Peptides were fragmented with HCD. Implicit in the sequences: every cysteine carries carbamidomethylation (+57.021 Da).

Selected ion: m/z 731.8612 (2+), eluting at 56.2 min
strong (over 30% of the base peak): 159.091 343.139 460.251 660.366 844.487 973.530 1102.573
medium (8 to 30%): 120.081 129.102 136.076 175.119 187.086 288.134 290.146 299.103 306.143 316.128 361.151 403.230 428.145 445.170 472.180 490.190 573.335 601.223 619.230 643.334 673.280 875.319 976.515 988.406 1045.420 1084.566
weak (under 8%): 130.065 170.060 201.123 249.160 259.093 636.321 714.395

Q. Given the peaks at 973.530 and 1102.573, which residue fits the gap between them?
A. Difference 129.043, in line with glutamate (E) (residue mass 129.043).

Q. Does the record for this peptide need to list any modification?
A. No, none.

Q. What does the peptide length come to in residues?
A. A total of 13 residues.

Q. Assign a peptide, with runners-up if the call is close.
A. {"SSWEELASLGLDR": "confident"}

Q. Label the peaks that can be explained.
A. 175.119 is y(1), 290.146 is y(2), 403.230 is y(3), 460.251 is y(4), 573.335 is y(5), 660.366 is y(6), 844.487 is y(8), 973.530 is y(9), 1102.573 is y(10), 361.151 is b(3), 490.190 is b(4), 619.230 is b(5), 643.334 is y(6)-NH3, 1084.566 is y(10)-H2O, 636.321 is y(11)-NH3 2+, 343.139 is b(3)-H2O, 472.180 is b(4)-H2O, 601.223 is b(5)-H2O, 201.123 is internal SL, 259.093 is internal EE, 288.134 is internal WE-CO, 316.128 is internal WE, 445.170 is internal WEE, 159.091 is imm(W)

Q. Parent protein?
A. Splicing factor 3A subunit 3 (SF3A3, Q12874), residues 250 to 262.

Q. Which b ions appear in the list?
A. b3, b4 and b5.